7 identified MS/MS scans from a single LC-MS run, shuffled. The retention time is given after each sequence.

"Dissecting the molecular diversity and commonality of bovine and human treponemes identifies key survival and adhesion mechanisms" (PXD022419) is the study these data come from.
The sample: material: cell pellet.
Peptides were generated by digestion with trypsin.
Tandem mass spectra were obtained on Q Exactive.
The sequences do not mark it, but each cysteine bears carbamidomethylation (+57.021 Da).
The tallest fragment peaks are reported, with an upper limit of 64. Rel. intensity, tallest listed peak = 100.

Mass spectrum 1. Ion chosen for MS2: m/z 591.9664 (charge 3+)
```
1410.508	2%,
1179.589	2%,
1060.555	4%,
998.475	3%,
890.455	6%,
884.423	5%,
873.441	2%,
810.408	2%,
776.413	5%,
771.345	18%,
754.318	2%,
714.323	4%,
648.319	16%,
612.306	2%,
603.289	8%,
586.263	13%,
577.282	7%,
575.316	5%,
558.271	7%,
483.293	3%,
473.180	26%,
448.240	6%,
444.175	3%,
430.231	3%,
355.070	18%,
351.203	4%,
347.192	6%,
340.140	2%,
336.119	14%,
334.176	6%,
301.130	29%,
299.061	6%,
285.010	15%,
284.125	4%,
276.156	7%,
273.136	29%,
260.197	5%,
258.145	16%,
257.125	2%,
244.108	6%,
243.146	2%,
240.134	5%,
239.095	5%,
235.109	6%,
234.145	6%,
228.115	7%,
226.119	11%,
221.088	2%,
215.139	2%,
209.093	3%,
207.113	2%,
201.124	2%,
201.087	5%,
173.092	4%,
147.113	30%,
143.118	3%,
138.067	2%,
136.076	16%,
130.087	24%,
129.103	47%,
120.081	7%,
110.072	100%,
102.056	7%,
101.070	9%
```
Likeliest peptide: HYGDLQGLNKAETAEK - firm, 99%
Annotation: 101.070 = Q immonium, 102.056 = E immonium, 110.072 = H immonium, 129.103 = y1-H2O, 130.087 = y1-NH3, 136.076 = Y immonium, 147.113 = y1, 173.092 = internal TA, 201.087 = internal AE, 243.146 = internal NK, 258.145 = y2-H2O, 273.136 = a2, 276.156 = y2, 301.130 = b2, 336.119 = internal YGD, 340.140 = b3-H2O, 347.192 = y3, 430.231 = y4-H2O, 448.240 = y4, 473.180 = b4, 558.271 = a5, 577.282 = y5, 586.263 = b5, 648.319 = y6, 714.323 = b6, 754.318 = b7-NH3, 771.345 = b7, 776.413 = y7, 810.408 = y15-NH3++, 873.441 = y8-NH3, 884.423 = b8, 890.455 = y8, 998.475 = b9, 1060.555 = y10, 1179.589 = b11-H2O
Recorded at 29.0 min

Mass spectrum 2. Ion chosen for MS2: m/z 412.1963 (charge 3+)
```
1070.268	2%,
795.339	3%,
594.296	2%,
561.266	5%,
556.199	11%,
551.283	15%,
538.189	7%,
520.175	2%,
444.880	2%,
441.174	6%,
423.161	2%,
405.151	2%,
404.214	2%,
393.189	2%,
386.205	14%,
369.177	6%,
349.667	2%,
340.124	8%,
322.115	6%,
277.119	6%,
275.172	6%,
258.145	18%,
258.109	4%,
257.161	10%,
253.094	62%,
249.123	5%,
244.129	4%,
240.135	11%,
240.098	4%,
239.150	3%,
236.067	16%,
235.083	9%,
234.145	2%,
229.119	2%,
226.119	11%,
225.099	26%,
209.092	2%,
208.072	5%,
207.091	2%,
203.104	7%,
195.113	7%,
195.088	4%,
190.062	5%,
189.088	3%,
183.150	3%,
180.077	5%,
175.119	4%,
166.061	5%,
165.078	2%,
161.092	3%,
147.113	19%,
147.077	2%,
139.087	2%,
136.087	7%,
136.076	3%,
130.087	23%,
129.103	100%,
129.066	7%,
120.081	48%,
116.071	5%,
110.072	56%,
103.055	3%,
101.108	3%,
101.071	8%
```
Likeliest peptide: DHSTDKFEQK - firm, 99%
Annotation: 101.071 = Q immonium, 101.108 = K immonium, 110.072 = H immonium, 120.081 = F immonium, 129.103 = y1-H2O, 130.087 = y1-NH3, 147.113 = y1, 161.092 = internal ST-CO, 189.088 = internal ST, 225.099 = a2, 235.083 = b2-H2O, 240.098 = internal EQ-H2O, 244.129 = internal DK, 249.123 = internal FE-CO, 253.094 = b2, 257.161 = y2-H2O, 258.109 = internal EQ, 258.145 = y2-NH3, 275.172 = y2, 277.119 = internal FE, 322.115 = b3-H2O, 340.124 = b3, 386.205 = y3-H2O, 404.214 = y3, 423.161 = b4-H2O, 441.174 = b4, 538.189 = b5-H2O, 551.283 = y4, 556.199 = b5
Recorded at 14.7 min

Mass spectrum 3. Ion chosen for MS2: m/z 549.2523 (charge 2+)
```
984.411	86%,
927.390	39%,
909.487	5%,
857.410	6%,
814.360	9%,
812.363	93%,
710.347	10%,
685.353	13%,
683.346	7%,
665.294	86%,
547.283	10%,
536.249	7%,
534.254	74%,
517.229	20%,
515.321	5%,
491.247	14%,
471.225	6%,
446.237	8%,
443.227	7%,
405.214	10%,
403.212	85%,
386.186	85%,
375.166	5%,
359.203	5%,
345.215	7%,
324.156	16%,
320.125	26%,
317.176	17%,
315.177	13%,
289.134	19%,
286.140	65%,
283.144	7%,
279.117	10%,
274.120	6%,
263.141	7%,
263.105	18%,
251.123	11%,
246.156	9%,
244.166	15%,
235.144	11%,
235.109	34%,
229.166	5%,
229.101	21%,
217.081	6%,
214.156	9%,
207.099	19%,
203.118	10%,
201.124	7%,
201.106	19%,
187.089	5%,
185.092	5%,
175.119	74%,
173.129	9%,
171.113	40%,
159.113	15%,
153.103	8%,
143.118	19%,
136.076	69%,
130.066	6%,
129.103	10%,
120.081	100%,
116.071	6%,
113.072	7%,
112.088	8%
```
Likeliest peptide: LGDFMMPMR - firm, 99%
Annotation: 112.088 = R-NH3 immonium, 120.081 = F immonium, 143.118 = a2, 153.103 = b2-H2O, 171.113 = b2, 175.119 = y1, 201.106 = internal MP-CO, 229.101 = internal MP, 235.109 = internal DF-CO, 251.123 = internal FM-CO, 263.105 = internal DF, 279.117 = internal FM, 286.140 = b3, 289.134 = y2-NH3, 320.125 = internal GDF, 386.186 = y3-NH3, 403.212 = y3, 517.229 = y4-NH3, 534.254 = y4, 665.294 = y5, 812.363 = y6, 927.390 = y7, 984.411 = y8
Probable second peptide in the scan: GTVTVSEIFYTSPSR, 3+, precursor 548.62. Ions: 359.203 = y3, 446.237 = y4, 547.283 = y5, 710.347 = y6
Recorded at 55.7 min

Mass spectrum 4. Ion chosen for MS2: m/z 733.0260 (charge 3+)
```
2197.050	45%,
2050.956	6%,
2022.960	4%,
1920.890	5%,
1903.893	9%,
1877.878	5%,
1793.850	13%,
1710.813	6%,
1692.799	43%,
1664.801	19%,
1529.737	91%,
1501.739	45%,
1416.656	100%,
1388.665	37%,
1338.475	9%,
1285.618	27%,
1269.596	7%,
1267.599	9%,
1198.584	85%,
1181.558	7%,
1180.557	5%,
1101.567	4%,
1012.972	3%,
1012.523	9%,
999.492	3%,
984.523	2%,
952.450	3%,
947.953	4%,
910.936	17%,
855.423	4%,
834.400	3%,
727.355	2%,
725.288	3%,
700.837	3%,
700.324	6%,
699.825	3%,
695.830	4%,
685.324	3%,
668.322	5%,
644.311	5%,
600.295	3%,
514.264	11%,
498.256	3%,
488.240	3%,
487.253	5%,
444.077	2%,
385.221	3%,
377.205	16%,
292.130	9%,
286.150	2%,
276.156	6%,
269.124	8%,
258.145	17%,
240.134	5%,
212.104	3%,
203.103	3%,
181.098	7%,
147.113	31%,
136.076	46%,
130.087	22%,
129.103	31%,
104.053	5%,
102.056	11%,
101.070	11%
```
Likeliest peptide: ERVEVRNEADSMIYQTEK - firm, 99%
Annotation: 101.070 = Q immonium, 102.056 = a1, 104.053 = M immonium, 129.103 = y1-H2O, 130.087 = y1-NH3, 136.076 = Y immonium, 147.113 = y1, 258.145 = y2-H2O, 269.124 = b2-NH3, 276.156 = y2, 286.150 = b2, 292.130 = internal YQ, 377.205 = y3, 385.221 = b3, 487.253 = y4-H2O, 488.240 = y4-NH3, 514.264 = b4, 668.322 = y5, 699.825 = b12-H2O++, 700.324 = b12-NH3++, 727.355 = precursor-NH3+++, 910.936 = b15++, 947.953 = y16-NH3++, 952.450 = b16-H2O++, 984.523 = a8, 999.492 = y8, 1012.523 = b8, 1181.558 = b10-NH3, 1198.584 = b10, 1267.599 = b11-H2O, 1285.618 = b11, 1388.665 = a12, 1416.656 = b12, 1501.739 = a13, 1529.737 = b13, 1664.801 = a14, 1692.799 = b14, 1903.893 = b16-H2O, 2022.960 = a17, 2050.956 = b17, 2197.050 = precursor
Recorded at 36.6 min

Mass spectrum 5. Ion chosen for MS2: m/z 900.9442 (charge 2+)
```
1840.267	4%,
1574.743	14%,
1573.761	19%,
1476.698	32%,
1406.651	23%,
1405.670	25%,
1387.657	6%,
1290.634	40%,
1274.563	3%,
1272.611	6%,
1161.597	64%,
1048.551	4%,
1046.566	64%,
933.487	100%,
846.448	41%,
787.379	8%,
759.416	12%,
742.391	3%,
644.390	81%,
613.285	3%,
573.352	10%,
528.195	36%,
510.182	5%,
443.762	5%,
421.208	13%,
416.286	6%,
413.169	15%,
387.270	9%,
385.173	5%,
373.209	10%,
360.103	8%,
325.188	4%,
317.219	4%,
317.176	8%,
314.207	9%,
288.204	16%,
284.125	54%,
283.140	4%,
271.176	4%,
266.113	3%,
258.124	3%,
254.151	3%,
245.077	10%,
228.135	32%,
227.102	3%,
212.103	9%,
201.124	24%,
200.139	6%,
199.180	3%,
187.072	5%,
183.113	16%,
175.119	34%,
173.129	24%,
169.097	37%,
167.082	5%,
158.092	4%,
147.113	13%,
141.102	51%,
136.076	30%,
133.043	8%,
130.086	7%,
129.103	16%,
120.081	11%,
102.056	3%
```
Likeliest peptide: INPADEDLSSDAWVLR - firm, 99%
Annotation: 102.056 = E immonium, 141.102 = internal PA-CO, 158.092 = y1-NH3, 169.097 = internal PA, 173.129 = internal LS-CO, 175.119 = y1, 183.113 = internal LS-H2O, 187.072 = internal AD, 200.139 = a2, 201.124 = internal LS, 212.103 = internal NP, 228.135 = b2, 245.077 = internal DE, 258.124 = internal AW, 271.176 = y2-NH3, 283.140 = internal NPA, 284.125 = internal PAD, 288.204 = y2, 325.188 = b3, 360.103 = internal DED, 387.270 = y3, 413.169 = internal PADE, 528.195 = internal PADED, 573.352 = y4, 644.390 = y5, 742.391 = y6-NH3, 759.416 = y6, 787.379 = y14++, 846.448 = y7, 933.487 = y8, 1046.566 = y9, 1161.597 = y10, 1290.634 = y11, 1387.657 = y12-H2O, 1405.670 = y12, 1476.698 = y13, 1573.761 = y14
Recorded at 61.3 min

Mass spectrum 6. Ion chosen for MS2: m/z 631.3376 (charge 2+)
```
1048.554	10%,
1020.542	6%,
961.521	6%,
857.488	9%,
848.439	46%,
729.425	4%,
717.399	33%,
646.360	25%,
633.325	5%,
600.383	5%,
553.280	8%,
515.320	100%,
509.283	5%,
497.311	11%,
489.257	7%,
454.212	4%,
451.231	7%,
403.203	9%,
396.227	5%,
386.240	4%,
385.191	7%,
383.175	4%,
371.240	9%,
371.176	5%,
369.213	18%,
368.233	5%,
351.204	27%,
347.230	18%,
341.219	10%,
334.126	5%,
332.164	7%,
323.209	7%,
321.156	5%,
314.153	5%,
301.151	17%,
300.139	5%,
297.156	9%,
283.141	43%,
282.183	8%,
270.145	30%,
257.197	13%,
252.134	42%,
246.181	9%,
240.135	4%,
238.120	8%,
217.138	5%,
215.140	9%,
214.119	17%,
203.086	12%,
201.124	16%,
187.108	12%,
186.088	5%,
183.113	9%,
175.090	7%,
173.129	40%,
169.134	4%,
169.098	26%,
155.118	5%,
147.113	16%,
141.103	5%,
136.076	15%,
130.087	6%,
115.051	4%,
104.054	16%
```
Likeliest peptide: GGVSIMAMPATVK - firm, 99%
Annotation: 104.054 = M immonium, 115.051 = b2, 130.087 = y1-NH3, 141.103 = internal PA-CO, 147.113 = y1, 169.098 = internal PA, 173.129 = internal SI-CO, 175.090 = internal MA-CO, 183.113 = internal SI-H2O, 187.108 = internal VS, 201.124 = internal SI, 203.086 = internal MA, 214.119 = b3, 246.181 = y2, 252.134 = internal PAT-H2O, 270.145 = internal PAT, 283.141 = b4-H2O, 300.139 = internal AMP, 301.151 = b4, 314.153 = internal SIM-H2O, 332.164 = internal SIM, 334.126 = internal MAM, 347.230 = y3, 369.213 = internal PATV, 371.176 = internal AMPA, 396.227 = b5-H2O, 403.203 = internal SIMA, 497.311 = y5-H2O, 515.320 = y5, 646.360 = y6, 717.399 = y7, 848.439 = y8, 961.521 = y9, 1048.554 = y10
Recorded at 48.6 min

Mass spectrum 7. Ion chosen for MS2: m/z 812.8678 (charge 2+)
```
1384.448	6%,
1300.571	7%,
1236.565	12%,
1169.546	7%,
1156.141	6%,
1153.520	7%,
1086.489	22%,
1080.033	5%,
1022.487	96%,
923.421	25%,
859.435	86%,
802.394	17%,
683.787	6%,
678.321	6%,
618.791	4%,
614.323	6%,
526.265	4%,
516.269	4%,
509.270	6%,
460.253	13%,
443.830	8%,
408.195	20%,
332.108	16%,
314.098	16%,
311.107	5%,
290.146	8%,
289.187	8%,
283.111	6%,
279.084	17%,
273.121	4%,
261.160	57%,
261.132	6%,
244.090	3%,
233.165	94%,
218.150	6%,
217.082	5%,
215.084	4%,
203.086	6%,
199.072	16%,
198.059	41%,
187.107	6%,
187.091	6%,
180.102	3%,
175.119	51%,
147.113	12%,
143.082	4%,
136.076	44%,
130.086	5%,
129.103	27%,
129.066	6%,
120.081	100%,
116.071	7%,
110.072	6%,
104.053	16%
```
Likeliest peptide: FIM[+15.9949]MYGSTAM[+15.9949]GIDR - good, 85%; else FIMM[+15.9949]YGSTAM[+15.9949]GIDR - speculative, 10%
Annotation (best match): 104.053 = M immonium, 120.081 = F immonium, 136.076 = Y immonium, 175.119 = y1, 233.165 = a2, 261.160 = b2, 273.121 = y2-NH3, 279.084 = internal M[+15.9949]M, 290.146 = y2, 408.195 = b3, 460.253 = y4, 614.323 = y6-CH4SO, 678.321 = y6, 923.421 = y9, 1022.487 = y10-CH4SO, 1086.489 = y10, 1300.571 = y12-CH4SO
Recorded at 47.3 min